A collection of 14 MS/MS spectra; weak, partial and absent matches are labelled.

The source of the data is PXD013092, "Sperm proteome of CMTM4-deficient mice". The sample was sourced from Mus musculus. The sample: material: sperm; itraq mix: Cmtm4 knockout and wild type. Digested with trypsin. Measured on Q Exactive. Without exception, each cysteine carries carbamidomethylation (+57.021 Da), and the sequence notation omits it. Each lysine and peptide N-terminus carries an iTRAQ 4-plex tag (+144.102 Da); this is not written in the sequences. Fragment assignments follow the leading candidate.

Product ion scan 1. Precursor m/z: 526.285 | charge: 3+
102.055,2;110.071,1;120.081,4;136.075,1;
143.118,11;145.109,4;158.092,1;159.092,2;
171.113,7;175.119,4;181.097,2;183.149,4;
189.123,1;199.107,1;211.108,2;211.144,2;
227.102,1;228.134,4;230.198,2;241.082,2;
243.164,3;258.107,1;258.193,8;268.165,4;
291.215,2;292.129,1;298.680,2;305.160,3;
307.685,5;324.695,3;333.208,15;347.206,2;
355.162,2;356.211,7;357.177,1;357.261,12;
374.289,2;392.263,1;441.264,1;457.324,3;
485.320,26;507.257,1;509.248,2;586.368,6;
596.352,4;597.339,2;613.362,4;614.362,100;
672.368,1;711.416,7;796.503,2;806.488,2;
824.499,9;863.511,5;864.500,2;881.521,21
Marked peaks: no assignments
Sequence: unassigned
Precursor neutral mass: 1575.833 Da

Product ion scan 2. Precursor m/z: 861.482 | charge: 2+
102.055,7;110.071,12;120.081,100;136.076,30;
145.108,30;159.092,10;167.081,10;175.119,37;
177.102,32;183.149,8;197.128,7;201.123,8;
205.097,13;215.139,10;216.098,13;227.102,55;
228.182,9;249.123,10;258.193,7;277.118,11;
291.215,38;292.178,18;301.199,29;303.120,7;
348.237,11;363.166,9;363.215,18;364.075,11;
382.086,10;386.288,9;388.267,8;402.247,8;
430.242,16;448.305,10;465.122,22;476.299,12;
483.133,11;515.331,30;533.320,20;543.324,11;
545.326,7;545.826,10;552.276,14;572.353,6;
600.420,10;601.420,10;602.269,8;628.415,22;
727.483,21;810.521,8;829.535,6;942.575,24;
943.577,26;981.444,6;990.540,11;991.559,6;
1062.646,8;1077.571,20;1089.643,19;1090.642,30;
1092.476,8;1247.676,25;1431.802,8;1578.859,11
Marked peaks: no assignments
Sequence: no reliable match
Precursor neutral mass: 1720.949 Da

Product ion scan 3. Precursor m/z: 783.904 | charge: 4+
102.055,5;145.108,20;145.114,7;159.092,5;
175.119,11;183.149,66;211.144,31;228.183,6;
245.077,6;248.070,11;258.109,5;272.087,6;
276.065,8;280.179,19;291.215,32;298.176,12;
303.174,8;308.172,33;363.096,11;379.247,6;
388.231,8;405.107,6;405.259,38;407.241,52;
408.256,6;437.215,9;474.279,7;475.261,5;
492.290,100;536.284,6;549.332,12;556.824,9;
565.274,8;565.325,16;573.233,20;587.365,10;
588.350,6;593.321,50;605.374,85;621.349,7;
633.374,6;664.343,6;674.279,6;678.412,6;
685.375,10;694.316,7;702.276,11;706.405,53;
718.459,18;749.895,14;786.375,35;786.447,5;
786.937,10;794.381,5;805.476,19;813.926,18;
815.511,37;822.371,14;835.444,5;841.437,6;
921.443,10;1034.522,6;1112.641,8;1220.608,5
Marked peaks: no assignments
Sequence: unidentified
Precursor neutral mass: 3131.587 Da

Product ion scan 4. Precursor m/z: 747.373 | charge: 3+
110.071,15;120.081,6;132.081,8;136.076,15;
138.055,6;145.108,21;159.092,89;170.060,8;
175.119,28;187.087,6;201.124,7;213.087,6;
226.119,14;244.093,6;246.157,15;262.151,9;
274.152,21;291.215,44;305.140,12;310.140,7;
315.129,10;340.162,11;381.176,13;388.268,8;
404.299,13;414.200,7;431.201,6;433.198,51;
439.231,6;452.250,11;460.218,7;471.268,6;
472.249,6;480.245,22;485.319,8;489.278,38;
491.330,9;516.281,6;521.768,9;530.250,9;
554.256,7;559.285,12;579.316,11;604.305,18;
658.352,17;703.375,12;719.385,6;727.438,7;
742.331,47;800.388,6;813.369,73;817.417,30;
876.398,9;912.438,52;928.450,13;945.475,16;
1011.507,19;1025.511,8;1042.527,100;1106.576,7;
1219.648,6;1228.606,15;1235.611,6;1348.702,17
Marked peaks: no assignments
Sequence: no reliable match
Precursor neutral mass: 2239.097 Da

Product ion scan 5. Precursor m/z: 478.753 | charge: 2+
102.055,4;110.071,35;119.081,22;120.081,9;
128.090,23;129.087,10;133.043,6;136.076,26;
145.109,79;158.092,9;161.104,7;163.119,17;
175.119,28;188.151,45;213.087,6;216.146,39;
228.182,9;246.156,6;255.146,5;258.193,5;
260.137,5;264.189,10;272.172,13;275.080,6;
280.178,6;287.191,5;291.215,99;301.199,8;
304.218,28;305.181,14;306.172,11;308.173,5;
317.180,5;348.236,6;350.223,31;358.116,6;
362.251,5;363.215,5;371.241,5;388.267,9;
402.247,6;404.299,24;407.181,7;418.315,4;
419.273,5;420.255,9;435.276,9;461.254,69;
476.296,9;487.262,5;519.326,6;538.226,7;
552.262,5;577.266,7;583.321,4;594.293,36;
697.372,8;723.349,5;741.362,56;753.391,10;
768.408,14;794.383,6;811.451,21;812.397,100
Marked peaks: no assignments
Sequence: none found
Precursor neutral mass: 955.491 Da

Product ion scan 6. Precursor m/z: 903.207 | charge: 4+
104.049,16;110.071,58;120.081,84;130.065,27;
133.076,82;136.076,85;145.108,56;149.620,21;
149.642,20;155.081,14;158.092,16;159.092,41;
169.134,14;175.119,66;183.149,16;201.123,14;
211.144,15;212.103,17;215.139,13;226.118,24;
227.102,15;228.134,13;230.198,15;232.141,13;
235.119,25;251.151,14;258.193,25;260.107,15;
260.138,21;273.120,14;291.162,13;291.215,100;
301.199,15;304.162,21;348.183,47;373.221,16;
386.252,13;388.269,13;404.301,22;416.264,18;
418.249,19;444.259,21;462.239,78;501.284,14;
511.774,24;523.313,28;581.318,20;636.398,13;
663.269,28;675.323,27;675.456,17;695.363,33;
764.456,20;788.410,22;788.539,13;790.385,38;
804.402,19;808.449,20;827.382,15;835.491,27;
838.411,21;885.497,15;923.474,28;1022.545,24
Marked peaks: no assignments
Sequence: not identified
Precursor neutral mass: 3608.799 Da

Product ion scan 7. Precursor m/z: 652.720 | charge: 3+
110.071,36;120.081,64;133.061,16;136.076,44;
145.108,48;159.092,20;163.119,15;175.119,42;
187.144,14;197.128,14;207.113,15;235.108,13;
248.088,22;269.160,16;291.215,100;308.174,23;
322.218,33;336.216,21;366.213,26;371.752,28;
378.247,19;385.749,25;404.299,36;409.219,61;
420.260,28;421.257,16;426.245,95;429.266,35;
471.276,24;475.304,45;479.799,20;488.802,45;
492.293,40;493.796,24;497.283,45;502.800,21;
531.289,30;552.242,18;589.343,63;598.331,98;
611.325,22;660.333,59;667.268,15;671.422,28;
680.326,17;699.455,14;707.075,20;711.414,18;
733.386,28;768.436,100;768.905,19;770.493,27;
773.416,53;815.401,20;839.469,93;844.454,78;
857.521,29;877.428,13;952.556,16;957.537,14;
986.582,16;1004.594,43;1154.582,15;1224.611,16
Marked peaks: no assignments
Sequence: no peptide assigned
Precursor neutral mass: 1955.138 Da

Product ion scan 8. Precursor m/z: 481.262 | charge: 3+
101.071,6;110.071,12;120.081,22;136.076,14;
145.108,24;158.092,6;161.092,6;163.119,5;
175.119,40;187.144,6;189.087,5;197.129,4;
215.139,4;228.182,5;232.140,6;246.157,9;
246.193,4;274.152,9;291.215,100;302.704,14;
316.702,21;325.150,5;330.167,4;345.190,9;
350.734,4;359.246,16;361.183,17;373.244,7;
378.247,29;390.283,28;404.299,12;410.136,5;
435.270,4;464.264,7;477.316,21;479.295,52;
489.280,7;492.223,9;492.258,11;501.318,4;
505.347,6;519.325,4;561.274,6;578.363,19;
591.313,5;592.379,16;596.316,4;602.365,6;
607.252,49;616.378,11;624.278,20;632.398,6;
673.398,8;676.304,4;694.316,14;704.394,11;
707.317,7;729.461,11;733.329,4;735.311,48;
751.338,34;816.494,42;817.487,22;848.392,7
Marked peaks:
291.215 y(1) +K
390.283 y(2) +V
477.316 y(3) +S
578.363 y(4) +T
274.152 b(1) +E
345.190 b(2) +A
492.258 b(3) +F
694.316 b(5) +SD
751.338 b(6) +G
561.274 b(4)-H2O
676.304 b(5)-H2O
733.329 b(6)-H2O
246.157 a(1)
464.264 a(3)
120.081 Imm-F
145.108 cleaved tag
Sequence: EAFSDGITSVK
ID confidence: 98%
Monoisotopic mass: 1440.7704 Da
Precursor neutral mass: 1440.764 Da

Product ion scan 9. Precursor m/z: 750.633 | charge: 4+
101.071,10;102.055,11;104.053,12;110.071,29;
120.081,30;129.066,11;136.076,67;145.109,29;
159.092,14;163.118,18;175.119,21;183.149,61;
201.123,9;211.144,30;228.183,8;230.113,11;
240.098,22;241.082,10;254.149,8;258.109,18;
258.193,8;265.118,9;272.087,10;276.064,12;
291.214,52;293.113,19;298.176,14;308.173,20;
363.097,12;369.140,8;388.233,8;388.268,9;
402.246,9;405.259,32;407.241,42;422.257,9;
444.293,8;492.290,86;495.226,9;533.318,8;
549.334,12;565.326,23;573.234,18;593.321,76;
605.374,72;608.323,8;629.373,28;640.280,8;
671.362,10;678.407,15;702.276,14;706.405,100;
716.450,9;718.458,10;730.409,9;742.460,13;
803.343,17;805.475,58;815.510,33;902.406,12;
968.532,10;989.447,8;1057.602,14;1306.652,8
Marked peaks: no assignments
Sequence: unidentified
Precursor neutral mass: 2998.503 Da

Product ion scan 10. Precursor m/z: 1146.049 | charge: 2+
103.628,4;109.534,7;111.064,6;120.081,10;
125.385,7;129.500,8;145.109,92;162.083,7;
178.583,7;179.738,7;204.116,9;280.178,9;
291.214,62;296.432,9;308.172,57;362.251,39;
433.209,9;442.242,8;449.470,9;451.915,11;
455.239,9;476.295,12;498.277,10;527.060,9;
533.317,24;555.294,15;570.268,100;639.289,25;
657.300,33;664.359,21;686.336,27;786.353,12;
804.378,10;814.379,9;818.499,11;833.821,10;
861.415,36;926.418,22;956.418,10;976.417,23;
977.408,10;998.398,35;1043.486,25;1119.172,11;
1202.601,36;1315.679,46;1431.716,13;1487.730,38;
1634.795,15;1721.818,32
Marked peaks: no assignments
Sequence: no reliable match
Precursor neutral mass: 2290.083 Da

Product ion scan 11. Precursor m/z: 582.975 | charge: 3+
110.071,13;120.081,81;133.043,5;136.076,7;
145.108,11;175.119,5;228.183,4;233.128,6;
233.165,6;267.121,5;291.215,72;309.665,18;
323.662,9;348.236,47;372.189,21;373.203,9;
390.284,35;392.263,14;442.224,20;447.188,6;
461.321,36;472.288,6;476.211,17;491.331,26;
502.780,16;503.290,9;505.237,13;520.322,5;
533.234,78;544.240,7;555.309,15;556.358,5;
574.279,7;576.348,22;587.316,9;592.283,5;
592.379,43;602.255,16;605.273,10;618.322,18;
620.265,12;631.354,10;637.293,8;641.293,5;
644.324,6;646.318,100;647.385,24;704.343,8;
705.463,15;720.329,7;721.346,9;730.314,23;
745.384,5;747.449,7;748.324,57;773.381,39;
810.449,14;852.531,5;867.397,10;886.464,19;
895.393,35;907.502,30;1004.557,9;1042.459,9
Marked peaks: no assignments
Sequence: none found
Precursor neutral mass: 1745.903 Da

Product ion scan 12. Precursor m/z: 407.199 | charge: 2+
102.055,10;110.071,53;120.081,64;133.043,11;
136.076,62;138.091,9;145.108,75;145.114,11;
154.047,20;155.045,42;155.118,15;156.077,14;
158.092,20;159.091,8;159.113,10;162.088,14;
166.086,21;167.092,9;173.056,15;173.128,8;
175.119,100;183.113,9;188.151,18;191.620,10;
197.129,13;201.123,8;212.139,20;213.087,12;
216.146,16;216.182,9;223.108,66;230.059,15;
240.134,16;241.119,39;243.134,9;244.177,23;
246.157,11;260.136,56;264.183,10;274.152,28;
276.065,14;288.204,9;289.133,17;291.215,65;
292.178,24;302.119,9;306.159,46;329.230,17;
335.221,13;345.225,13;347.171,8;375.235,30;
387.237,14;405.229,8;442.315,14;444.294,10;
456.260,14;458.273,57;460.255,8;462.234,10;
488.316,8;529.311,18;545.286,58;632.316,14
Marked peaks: no assignments
Sequence: unidentified
Precursor neutral mass: 812.383 Da

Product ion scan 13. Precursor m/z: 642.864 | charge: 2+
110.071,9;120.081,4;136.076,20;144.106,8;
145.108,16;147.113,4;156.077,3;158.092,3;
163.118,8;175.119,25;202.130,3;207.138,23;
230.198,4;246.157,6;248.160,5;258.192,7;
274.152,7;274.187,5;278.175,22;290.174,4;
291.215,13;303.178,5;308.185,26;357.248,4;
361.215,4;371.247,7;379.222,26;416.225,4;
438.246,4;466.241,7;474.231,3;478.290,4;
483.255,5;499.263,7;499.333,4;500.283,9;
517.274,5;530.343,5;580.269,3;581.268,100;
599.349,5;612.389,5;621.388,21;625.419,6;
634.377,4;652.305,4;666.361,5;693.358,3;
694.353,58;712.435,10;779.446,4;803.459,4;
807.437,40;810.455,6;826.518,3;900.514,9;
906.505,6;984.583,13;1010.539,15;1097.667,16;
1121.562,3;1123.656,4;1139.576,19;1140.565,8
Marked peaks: no assignments
Sequence: not identified
Precursor neutral mass: 1283.713 Da

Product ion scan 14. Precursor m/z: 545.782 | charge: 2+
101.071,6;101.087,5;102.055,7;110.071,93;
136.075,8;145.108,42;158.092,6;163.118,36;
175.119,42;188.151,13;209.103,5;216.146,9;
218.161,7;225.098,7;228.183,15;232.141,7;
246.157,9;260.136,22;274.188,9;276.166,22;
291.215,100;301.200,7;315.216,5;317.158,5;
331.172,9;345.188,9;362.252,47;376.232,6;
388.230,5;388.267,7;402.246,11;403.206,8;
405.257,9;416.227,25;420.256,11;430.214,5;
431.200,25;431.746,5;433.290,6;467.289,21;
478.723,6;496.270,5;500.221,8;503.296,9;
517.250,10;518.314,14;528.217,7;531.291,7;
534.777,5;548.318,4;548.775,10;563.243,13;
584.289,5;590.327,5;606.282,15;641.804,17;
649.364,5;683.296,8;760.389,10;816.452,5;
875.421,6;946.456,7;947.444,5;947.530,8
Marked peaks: no assignments
Sequence: no peptide assigned
Precursor neutral mass: 1089.549 Da